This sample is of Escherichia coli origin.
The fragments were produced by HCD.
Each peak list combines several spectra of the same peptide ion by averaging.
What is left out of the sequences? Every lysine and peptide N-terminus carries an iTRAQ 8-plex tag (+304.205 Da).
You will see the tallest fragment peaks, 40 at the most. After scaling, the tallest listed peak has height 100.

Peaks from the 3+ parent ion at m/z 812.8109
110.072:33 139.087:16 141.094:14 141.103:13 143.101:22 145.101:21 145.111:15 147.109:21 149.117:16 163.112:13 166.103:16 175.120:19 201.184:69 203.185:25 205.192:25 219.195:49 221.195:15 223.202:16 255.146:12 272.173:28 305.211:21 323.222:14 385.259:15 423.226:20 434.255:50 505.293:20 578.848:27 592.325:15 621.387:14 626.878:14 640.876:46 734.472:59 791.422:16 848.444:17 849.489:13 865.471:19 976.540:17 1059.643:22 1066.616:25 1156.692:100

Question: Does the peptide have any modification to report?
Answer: No.

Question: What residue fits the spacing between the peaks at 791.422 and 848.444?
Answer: The spacing comes out at 57.022. That corresponds to glycine (G), residue mass 57.021.

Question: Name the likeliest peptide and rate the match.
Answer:
1. EASAQGKPPLDIHVLPR (prob. 99%)

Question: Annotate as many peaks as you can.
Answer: 110.072: immonium H; 175.120: y1; 255.146: y2-NH3; 272.173: y2; 305.211: cleaved tag; 385.259: y3; 423.226: internal-PPLD; 434.255: b1; 505.293: b2; 578.848: y10 2+; 592.325: b3; 621.387: y5; 640.876: b7 2+; 734.472: y6; 791.422: b5; 848.444: b6; 849.489: y7; 1059.643: y9; 1156.692: y10

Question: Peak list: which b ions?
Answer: b1, b2, b3, b5, b6 and b7.

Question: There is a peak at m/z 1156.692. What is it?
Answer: The m/z 1156.692 peak is y10, meaning the last 10 residues (PPLDIHVLPR), charge 1+.

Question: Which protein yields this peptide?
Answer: Protein FdhE (fdhE, P13024), residues 83 to 99.

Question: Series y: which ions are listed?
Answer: y1, y2, y3, y5, y6, y7, y9 and y10.